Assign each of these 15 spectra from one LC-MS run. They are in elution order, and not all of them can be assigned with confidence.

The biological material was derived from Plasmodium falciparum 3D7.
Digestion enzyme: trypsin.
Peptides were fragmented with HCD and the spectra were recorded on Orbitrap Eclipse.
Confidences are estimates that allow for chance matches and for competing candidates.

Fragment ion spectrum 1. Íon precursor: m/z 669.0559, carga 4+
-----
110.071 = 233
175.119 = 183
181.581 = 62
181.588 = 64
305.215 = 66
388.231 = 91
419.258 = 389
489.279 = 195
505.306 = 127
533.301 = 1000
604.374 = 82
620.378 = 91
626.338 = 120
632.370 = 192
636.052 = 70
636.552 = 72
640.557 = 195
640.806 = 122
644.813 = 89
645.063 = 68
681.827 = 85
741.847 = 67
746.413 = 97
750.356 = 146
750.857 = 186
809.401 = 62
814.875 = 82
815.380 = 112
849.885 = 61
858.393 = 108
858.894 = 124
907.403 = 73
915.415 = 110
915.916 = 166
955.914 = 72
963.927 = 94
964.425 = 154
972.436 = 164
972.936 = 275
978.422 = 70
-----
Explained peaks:
y1: 175.12
y3: 388.23
y4: 489.28
y5: 626.34
b1: 419.26
b2: 533.30
b3: 632.37
b4: 746.41
y7-H3PO4: 809.40
y11-H3PO4^2: 681.83
y12-H3PO4^2: 750.36
y13-H3PO4^2: 814.88
y14-H3PO4^2: 858.39
y15-H3PO4^2: 915.42
y16-H3PO4^2: 972.44
a2: 505.31
a3: 604.37
immonium H: 110.07
whole tag: 305.22
y12-H3PO4^2 M+1: 750.86
y13-H3PO4^2 M+1: 815.38
y14-H3PO4^2 M+1: 858.89
y15-H3PO4^2 M+1: 915.92
y16-H3PO4^2 M+1: 972.94
Peptide call: [TMTpro]-NNVNNSEHMREHS[Phospho]NHTVNR - 99%
Backbone bonds with an ion: 8 of 18; Measured neutral mass: 2672.194 Da; Residues whose order the peaks leave open: N5-N14, V17-N18

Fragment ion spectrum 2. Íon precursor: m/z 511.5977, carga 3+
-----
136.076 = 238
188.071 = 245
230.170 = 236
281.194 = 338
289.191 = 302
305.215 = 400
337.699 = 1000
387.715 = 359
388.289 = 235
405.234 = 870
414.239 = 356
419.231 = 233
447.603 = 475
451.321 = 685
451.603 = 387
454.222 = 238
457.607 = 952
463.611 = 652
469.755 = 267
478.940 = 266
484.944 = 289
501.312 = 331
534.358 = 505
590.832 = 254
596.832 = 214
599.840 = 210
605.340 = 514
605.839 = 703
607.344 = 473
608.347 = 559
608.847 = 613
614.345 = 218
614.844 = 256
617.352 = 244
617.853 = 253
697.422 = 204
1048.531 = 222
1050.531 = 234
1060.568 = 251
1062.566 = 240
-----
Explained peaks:
y1: 451.32
y2-CH4SO: 534.36
y3-CH4SO: 697.42
b2-NH3: 501.31
b4-H3PO4^2: 337.70
b5-H3PO4^2: 419.23
parent-H3PO4^3: 478.94
immonium Y: 136.08
whole tag: 305.22
Peptide call: [TMTpro]-RGSS[Phospho]YM[Oxidation]K[TMTpro] - 70%; alternatively [TMTpro]-RGS[Phospho]SYM[Oxidation]K[TMTpro] - 20%
Measured neutral mass: 1531.771 Da

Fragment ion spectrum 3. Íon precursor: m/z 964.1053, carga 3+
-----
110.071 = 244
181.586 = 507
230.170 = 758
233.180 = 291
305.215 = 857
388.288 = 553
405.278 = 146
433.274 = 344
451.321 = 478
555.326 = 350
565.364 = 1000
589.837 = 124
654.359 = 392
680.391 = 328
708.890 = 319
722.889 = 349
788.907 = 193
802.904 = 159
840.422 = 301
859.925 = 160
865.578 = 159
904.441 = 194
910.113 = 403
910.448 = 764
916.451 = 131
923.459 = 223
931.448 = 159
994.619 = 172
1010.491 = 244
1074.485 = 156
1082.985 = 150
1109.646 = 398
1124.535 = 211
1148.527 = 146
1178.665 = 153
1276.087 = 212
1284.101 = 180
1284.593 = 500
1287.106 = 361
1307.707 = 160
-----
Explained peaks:
y1: 451.32
y2: 565.36
y3: 680.39
y4: 840.42
y6: 1074.49
b1: 433.27
b2: 865.58
b3: 994.62
b4: 1109.65
b4^2: 555.33
y5-CH4SO: 923.46
y6-CH4SO: 1010.49
y7-CH4SO: 1124.54
b5-H3PO4: 1178.67
b5-H3PO4^2: 589.84
b6-H3PO4: 1307.71
b6-H3PO4^2: 654.36
b7-H3PO4^2: 722.89
b8-H3PO4^2: 802.90
b9-H3PO4^2: 859.93
a1: 405.28
parent-H3PO4^3: 931.45
immonium H: 110.07
whole tag: 305.22
Peptide call: [TMTpro]-QK[TMTpro]EDS[Phospho]EHC[Carbamidomethyl]NSM[Oxidation]C[Carbamidomethyl]DNK[TMTpro] - 99%
Backbone bonds with an ion: 9 of 14; Measured neutral mass: 2889.294 Da; Residues whose order the peaks leave open: S5-N9, S10-M11

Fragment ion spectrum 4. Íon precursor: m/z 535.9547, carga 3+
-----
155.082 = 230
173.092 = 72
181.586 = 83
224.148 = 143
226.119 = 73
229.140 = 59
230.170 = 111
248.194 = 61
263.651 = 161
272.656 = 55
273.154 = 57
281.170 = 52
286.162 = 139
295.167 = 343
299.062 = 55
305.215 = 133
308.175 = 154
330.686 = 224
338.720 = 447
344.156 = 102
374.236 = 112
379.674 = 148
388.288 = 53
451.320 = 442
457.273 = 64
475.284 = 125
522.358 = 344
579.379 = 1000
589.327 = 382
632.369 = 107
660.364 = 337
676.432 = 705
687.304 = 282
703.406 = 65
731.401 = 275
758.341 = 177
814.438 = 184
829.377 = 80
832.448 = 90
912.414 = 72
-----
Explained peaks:
y1: 451.32
y2: 522.36
y3: 579.38
y4: 676.43
y4^2: 338.72
b3: 687.30
b4: 758.34
b5: 829.38
b2-H3PO4: 475.28
b3-H3PO4: 589.33
b4-H3PO4: 660.36
b5-H3PO4: 731.40
b6-H3PO4: 832.45
b6-H2O: 912.41
int PG: 155.08
int AT: 173.09
int PGA: 226.12
whole tag: 305.22
Peptide call: [TMTpro]-S[Phospho]TNAATPGAK[TMTpro] - 90%; alternatively [TMTpro]-ST[Phospho]NAATPGAK[TMTpro] - 10%
Backbone bonds with an ion: 7 of 9; Measured neutral mass: 1604.842 Da; Residues whose order the peaks leave open: S1-N3

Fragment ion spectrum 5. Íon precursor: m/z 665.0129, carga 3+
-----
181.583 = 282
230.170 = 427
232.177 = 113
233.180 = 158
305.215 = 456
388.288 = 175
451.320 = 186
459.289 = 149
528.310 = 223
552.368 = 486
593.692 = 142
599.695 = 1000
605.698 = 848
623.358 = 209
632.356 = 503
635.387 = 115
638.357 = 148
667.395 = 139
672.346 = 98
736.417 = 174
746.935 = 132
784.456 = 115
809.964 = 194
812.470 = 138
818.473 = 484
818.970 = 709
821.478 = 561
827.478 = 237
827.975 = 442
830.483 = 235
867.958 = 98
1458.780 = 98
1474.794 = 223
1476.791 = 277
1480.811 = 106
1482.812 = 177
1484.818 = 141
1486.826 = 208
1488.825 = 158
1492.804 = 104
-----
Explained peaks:
y1: 451.32
y2: 552.37
y3: 667.40
b2: 459.29
y4-H3PO4: 736.42
y6-H3PO4^2: 635.39
b3-H3PO4: 528.31
b7-H3PO4^2: 672.35
parent-H3PO4^3: 632.36
whole tag: 305.22
Peptide call: [TMTpro]-PGS[Phospho]TK[TMTpro]S[Phospho]DTK[TMTpro] - 90%; alternatively [TMTpro]-PGS[Phospho]T[Phospho]K[TMTpro]SDTK[TMTpro] - 5%
Backbone bonds with an ion: 4 of 8; Measured neutral mass: 1992.017 Da; Residues whose order the peaks leave open: P1-G2, S3-S6

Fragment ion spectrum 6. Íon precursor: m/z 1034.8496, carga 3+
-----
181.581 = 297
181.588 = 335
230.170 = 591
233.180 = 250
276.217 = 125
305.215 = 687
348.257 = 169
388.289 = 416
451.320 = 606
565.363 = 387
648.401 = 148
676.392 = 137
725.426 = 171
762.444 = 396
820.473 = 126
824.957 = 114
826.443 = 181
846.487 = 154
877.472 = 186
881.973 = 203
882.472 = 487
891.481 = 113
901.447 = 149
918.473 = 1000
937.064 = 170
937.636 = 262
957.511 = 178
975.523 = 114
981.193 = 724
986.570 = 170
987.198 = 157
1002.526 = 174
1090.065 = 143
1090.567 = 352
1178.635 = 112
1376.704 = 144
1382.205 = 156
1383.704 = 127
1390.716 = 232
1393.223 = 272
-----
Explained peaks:
y1: 451.32
y2: 565.36
y4: 826.44
b5: 918.47
b7^2: 725.43
y3-CH4SO: 648.40
y4-CH4SO: 762.44
y5-CH4SO: 877.47
y8-CH4SO: 1178.64
b5-NH3: 901.45
b10-H3PO4^2: 881.97
b14-H3PO4^2: 1090.07
whole tag: 305.22
b14-H3PO4^2 M+1: 1090.57
Peptide call: [TMTpro]-NNRNDK[TMTpro]VES[Phospho]DSTIDNM[Oxidation]NK[TMTpro] - 85%
Backbone bonds with an ion: 5 of 17; Measured neutral mass: 3101.527 Da; Residues whose order the peaks leave open: N1-D5, K6-V7, E8-D14, N15-M16

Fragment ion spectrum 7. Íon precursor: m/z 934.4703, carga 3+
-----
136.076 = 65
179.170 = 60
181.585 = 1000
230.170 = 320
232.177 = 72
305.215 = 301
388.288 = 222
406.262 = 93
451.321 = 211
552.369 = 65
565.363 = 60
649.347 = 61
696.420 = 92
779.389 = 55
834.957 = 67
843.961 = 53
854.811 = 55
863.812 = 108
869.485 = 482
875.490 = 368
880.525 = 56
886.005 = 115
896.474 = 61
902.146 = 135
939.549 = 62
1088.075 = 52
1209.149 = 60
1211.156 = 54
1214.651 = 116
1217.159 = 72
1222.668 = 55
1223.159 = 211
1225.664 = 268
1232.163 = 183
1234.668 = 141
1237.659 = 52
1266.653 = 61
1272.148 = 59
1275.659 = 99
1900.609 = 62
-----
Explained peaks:
y1: 451.32
y2: 552.37
y4: 696.42
b1: 406.26
b3: 649.35
immonium Y: 136.08
whole tag: 305.22
Peptide call: [TMTpro]-TNEES[Phospho]YK[TMTpro]RS[Phospho]IEGSTK[TMTpro] - 50%; alternatively [TMTpro]-TNEES[Phospho]Y[Phospho]K[TMTpro]RSIEGSTK[TMTpro] - 20%; alternatively [TMTpro]-TNEESY[Phospho]K[TMTpro]RS[Phospho]IEGSTK[TMTpro] - 15%
Measured neutral mass: 2800.389 Da

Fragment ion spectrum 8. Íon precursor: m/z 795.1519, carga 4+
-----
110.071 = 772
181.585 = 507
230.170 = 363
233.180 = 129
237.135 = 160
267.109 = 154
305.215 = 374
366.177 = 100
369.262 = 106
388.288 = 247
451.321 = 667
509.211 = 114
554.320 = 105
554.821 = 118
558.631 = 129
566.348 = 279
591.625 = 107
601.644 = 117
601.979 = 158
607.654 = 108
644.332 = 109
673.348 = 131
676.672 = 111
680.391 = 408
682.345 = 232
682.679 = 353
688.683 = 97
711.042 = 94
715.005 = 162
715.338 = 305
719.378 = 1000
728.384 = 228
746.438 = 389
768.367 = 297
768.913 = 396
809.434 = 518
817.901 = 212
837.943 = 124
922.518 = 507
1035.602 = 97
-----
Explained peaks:
y1: 451.32
y2: 566.35
y3: 680.39
y4: 809.43
y5: 922.52
y6: 1035.60
b1^2: 369.26
b8^2: 768.37
b9^2: 817.90
b13^3: 715.01
b5-H3PO4^2: 554.32
b8-H3PO4^2: 719.38
b9-H3PO4^2: 768.91
int VH: 237.14
int HE: 267.11
int VHE: 366.18
int HEQN: 509.21
immonium H: 110.07
whole tag: 305.22
b5-H3PO4^2 M+1: 554.82
b13^3 M+1: 715.34
Peptide call: [TMTpro]-K[TMTpro]EGS[Phospho]DNTDVHEQNILENDK[TMTpro] - 95%
Backbone bonds with an ion: 9 of 18; Measured neutral mass: 3176.578 Da; Residues whose order the peaks leave open: E2-D8, H10-N13

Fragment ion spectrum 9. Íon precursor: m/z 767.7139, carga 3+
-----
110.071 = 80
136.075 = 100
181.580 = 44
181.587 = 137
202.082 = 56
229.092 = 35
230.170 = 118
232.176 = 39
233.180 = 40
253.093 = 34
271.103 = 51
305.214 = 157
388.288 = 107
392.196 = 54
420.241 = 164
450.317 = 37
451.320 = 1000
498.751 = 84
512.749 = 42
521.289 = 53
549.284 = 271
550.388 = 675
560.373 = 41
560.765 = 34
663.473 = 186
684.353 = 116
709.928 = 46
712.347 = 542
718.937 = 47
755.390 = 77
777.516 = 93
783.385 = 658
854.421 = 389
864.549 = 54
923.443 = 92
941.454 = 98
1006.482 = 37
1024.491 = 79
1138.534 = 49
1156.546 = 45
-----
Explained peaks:
y1: 451.32
y2: 550.39
y3: 663.47
y4: 777.52
y5: 864.55
b1: 420.24
b2: 549.28
b3: 712.35
b4: 783.39
b5: 854.42
b6: 941.45
b8: 1156.55
b6-H2O: 923.44
b7-H2O: 1024.49
b8-H2O: 1138.53
a2: 521.29
a3: 684.35
a4: 755.39
int SN: 202.08
int NN: 229.09
immonium Y: 136.08
whole tag: 305.21
Peptide call: [TMTpro]-DEYAASTNNS[Phospho]SNLVK[TMTpro] - 75%; alternatively [TMTpro]-DEYAAST[Phospho]NNSSNLVK[TMTpro] - 15%
Measured neutral mass: 2300.120 Da

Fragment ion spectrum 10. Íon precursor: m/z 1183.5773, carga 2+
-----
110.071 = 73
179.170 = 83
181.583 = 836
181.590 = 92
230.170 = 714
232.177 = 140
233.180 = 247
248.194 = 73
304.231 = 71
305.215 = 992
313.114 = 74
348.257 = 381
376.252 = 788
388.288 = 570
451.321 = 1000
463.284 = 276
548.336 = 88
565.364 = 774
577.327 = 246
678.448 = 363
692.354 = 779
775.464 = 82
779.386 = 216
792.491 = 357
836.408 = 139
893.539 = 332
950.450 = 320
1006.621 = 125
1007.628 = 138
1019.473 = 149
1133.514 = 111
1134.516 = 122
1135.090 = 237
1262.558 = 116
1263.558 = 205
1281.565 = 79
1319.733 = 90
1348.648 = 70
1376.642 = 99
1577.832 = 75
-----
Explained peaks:
y1: 451.32
y2: 565.36
y3: 678.45
y4: 792.49
y5: 893.54
y6: 1006.62
b1: 376.25
b2: 463.28
b3: 577.33
b4: 692.35
b5: 779.39
b6: 836.41
b7: 950.45
y2-NH3: 548.34
y4-NH3: 775.46
b8-H3PO4: 1019.47
b9-H3PO4: 1133.51
b10-H3PO4: 1262.56
a1: 348.26
whole tag: 305.22
y6 M+1: 1007.63
b9-H3PO4 M+1: 1134.52
Peptide call: [TMTpro]-ASNDSGNS[Phospho]NELTNLNK[TMTpro] - 99%
Backbone bonds with an ion: 13 of 15; Measured neutral mass: 2365.140 Da; Residues whose order the peaks leave open: S8-E10

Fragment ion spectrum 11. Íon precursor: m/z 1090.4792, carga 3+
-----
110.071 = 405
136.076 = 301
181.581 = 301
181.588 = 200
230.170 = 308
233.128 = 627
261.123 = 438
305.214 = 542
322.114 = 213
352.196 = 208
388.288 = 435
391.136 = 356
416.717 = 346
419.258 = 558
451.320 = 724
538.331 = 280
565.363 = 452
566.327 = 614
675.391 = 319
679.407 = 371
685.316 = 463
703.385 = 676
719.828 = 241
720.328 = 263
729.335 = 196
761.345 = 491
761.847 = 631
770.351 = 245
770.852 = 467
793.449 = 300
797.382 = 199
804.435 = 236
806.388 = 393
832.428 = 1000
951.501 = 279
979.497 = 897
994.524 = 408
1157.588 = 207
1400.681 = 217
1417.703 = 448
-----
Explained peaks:
y1: 451.32
y2: 565.36
y3: 679.41
y4: 793.45
y6: 994.52
y7: 1157.59
y9: 1417.70
b1: 419.26
b2: 566.33
b3: 703.39
b3^2: 352.20
b4: 832.43
b4^2: 416.72
b5: 979.50
y9-NH3: 1400.68
a2: 538.33
a3: 675.39
a4: 804.44
a5: 951.50
int PY-CO: 233.13
int PY: 261.12
immonium H: 110.07
immonium Y: 136.08
whole tag: 305.21
Peptide call: [TMTpro]-NFHEFSS[Phospho]HDS[Phospho]TVPYYSNNNNK[TMTpro] - 30%; alternatively [TMTpro]-NFHEFS[Phospho]S[Phospho]HDSTVPYYSNNNNK[TMTpro] - 20%; alternatively [TMTpro]-NFHEFS[Phospho]SHDS[Phospho]TVPYYSNNNNK[TMTpro] - 15%; alternatively [TMTpro]-NFHEFSSHDS[Phospho]T[Phospho]VPYYSNNNNK[TMTpro] - 10%
Measured neutral mass: 3268.416 Da

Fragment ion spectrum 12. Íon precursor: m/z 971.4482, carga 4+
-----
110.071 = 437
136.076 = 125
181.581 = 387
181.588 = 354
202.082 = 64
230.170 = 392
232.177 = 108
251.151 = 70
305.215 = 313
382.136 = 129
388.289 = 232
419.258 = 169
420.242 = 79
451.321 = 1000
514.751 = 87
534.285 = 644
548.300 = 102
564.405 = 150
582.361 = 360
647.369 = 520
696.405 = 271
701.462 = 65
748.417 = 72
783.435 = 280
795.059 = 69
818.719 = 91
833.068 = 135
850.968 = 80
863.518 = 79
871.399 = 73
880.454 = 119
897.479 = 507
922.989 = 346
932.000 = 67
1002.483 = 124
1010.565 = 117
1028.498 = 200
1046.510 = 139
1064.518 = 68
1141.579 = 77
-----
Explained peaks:
y1: 451.32
y2: 582.36
y3: 696.41
y4: 783.44
y5: 897.48
y6: 1010.57
b1: 419.26
b2: 534.29
b3: 647.37
b4: 748.42
y5-NH3: 880.45
b7-H3PO4: 1046.51
int NS: 202.08
int IH: 251.15
int ITS[Phospho]: 382.14
immonium H: 110.07
immonium Y: 136.08
whole tag: 305.22
Peptide call: [TMTpro]-NDITS[Phospho]NDIHS[Phospho]QK[TMTpro]DDNEDYINSNMK[TMTpro] - 70%; alternatively [TMTpro]-NDITS[Phospho]NDIHSQK[TMTpro]DDNEDY[Phospho]INSNMK[TMTpro] - 15%
Measured neutral mass: 3881.764 Da

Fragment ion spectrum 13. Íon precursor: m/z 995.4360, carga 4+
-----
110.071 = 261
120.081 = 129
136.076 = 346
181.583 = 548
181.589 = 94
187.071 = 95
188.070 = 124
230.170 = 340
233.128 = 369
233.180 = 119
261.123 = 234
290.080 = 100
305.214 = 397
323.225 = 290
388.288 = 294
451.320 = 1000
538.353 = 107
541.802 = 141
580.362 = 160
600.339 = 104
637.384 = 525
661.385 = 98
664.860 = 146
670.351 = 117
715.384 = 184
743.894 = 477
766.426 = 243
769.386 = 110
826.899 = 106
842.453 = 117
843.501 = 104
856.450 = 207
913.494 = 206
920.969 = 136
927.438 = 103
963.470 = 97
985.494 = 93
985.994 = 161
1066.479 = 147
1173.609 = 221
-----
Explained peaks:
y1: 451.32
y2: 580.36
y3: 637.38
y4: 766.43
y5: 913.49
y7: 1173.61
b4^2: 541.80
b6^2: 670.35
b8-H3PO4^2: 769.39
b9-H3PO4^2: 826.90
b11-H3PO4^2: 927.44
b13-H3PO4^2: 1066.48
int EG: 187.07
int PY-CO: 233.13
int PY: 261.12
int EC[Carbamidomethyl]: 290.08
immonium F: 120.08
immonium Y: 136.08
whole tag: 305.21
Peptide call: [TMTpro]-DK[TMTpro]DDEQS[Phospho]EDSNYDEC[Carbamidomethyl]EASPYFEGEK[TMTpro] - 95%
Backbone bonds with an ion: 8 of 24; Measured neutral mass: 3977.715 Da; Residues whose order the peaks leave open: D1-D4, E5-Q6, S7-S18, P19-Y20

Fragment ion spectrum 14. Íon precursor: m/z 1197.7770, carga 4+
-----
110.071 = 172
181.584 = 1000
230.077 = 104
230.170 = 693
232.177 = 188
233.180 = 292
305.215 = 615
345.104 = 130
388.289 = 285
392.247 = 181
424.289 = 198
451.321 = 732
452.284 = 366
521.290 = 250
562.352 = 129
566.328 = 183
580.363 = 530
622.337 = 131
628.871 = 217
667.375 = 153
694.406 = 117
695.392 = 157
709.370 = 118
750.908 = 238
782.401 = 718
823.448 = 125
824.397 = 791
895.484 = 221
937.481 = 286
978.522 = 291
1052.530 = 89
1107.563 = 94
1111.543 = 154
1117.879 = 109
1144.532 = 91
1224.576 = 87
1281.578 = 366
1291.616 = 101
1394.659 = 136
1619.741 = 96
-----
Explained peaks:
y1: 451.32
y2: 580.36
y3: 694.41
y4: 823.45
b1: 392.25
b2: 521.29
b3: 622.34
b4: 709.37
b5: 824.40
b6: 937.48
b9: 1281.58
b10: 1394.66
y2-H2O: 562.35
int NDD: 345.10
immonium H: 110.07
whole tag: 305.22
Peptide call: [TMTpro]-SETSDINDDLINVDM[Oxidation]HEFSNNEK[TMTpro]DES[Phospho]S[Phospho]DENEK[TMTpro] - 35%; alternatively [TMTpro]-SETSDINDDLINVDM[Oxidation]HEFS[Phospho]NNEK[TMTpro]DES[Phospho]SDENEK[TMTpro] - 25%; alternatively [TMTpro]-SETSDINDDLINVDM[Oxidation]HEFS[Phospho]NNEK[TMTpro]DESS[Phospho]DENEK[TMTpro] - 25%
Measured neutral mass: 4787.079 Da

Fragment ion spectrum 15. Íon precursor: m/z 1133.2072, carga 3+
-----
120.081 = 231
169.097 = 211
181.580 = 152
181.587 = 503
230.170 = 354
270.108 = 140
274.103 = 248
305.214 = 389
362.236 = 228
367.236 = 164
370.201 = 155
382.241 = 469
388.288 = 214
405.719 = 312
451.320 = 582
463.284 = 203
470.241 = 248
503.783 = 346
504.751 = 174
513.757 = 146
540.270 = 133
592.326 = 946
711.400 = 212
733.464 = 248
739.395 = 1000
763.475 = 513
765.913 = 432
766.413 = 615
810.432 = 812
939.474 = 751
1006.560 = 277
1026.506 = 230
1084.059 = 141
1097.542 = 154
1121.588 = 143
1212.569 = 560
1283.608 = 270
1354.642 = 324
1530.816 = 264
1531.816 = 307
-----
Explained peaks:
y1: 451.32
whole tag: 305.21
Peptide call: [TMTpro]-HDIIVDNM[Oxidation]VNSVDY[Phospho]QNDMDTNIK[TMTpro] - 20%; alternatively [TMTpro]-HDIIVDNM[Oxidation]VNSVDYQNDMDT[Phospho]NIK[TMTpro] - 15%; alternatively [TMTpro]-HDIIVDNM[Oxidation]VNS[Phospho]VDYQNDMDTNIK[TMTpro] - 10%; alternatively [TMTpro]-HDIIVDNMVNSVDYQNDM[Oxidation]DT[Phospho]NIK[TMTpro] - 10%
Measured neutral mass: 3396.600 Da